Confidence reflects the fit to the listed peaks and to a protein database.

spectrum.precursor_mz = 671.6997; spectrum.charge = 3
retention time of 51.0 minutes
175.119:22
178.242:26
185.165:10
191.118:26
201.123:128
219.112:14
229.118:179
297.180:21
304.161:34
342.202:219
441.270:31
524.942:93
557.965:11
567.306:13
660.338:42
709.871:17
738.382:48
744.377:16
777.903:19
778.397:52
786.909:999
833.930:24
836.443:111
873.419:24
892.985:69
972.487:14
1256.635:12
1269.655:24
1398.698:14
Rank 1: DLLVPGVGELFGGGLREER (0.99)
Modified residues: none; Explained intensity: 86%; Bonds covered: 9 of 18; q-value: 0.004; Protein: Asparaginyl-tRNA synthetase (NARS2, Q96I59); Taxon: Homo sapiens; Precursor neutral mass: 2012.077 Da; Cleavage: one end was not made by the enzyme
What each peak is: 175.119 is y1+; 201.123 is a2+; 229.118 is b2+; 304.161 is y2+; 342.202 is b3+; 441.270 is b4+; 557.965 is y16+++; 567.306 is y10++; 660.338 is y12++; 709.871 is y13++; 738.382 is y14++; 777.903 is y15-H2O++; 778.397 is y15-NH3++; 786.909 is y15++; 836.443 is y16++; 892.985 is y17++

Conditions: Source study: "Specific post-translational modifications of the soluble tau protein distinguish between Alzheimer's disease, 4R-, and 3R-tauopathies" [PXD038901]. This sample is of Homo sapiens origin. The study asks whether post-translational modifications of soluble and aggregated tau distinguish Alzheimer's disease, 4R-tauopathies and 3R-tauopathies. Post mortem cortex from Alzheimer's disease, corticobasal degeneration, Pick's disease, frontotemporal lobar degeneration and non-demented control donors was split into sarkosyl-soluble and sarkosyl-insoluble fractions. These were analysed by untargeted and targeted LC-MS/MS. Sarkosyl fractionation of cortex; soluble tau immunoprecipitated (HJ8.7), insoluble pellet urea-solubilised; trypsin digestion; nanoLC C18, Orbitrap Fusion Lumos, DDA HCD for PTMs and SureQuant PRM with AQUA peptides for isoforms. Proteins were cut into peptides with trypsin. MS2 spectra: HCD, acquired on Orbitrap Fusion Lumos.